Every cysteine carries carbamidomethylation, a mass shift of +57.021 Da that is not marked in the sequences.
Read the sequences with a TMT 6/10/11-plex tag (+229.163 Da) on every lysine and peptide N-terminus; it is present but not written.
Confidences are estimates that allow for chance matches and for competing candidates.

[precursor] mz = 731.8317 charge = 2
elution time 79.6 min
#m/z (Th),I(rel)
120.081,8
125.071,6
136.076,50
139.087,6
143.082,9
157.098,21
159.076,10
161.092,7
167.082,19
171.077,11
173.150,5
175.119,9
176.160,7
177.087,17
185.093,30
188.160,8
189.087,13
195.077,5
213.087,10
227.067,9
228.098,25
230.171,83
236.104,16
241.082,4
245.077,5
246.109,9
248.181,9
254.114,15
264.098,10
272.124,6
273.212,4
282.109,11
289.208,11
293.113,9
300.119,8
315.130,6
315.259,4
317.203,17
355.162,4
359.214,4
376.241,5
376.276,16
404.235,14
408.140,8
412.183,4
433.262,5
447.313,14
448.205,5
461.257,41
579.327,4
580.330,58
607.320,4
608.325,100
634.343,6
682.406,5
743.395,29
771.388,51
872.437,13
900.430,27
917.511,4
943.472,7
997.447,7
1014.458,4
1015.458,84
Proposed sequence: SSGFYEDPSSTG, probability 99%
PTMs: only the fixed ones | Elemental formula: C60[13C]4H92N13[15N]O25 | Theoretical neutral mass: 1461.6463 Da | Explained intensity: 80% | Bond coverage: 8 of 11 | From protein: Dapper homolog 3 (Dact3, Q0PHV7) | Precursor neutral mass: 1461.649 Da
Marked peaks: 120.081 [immonium F]; 136.076 [immonium Y]; 157.098 [int(PS-CO)]; 159.076 [y2-H2O]; 161.092 [int(ST-CO)]; 167.082 [int(PS-H2O)]; 171.077 [int(ST-H2O)]; 177.087 [y2]; 185.093 [int(PS)]; 189.087 [int(ST)]; 213.087 [int(DP)]; 227.067 [int(ED-H2O)]; 230.171 [whole tag]; 245.077 [int(ED)]; 246.109 [y3-H2O]; 254.114 [int(PSS-H2O)]; 272.124 [int(PSS)]; 282.109 [int(DPS-H2O)]; 289.208 [a1]; 293.113 [int(YE)]; 300.119 [int(DPS)]; 317.203 [b1]; 376.241 [a2]; 404.235 [b2]; 408.140 [int(YED)]; 433.262 [a3]; 448.205 [y5]; 461.257 [b3]; 580.330 [a4]; 608.325 [b4]; 743.395 [a5]; 771.388 [b5]; 872.437 [a6]; 900.430 [b6]; 997.447 [b7-H2O]; 1015.458 [b7]

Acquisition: Sample organism: Mus musculus. Recorded for this sample: material: cultured cortical neurons; time: 14-15 days in vitro; medium: Basal Medium Eagle with B-27, FBS, glucose, L-glutamine; extract: phosphopeptide enrichment; mixed conditions: control vector (channels 126-128C) and Slk knockdown shRNA (channels 129N-131). Digestion of the proteins employed trypsin. Instrument used: Q Exactive. Fragmentation used: HCD.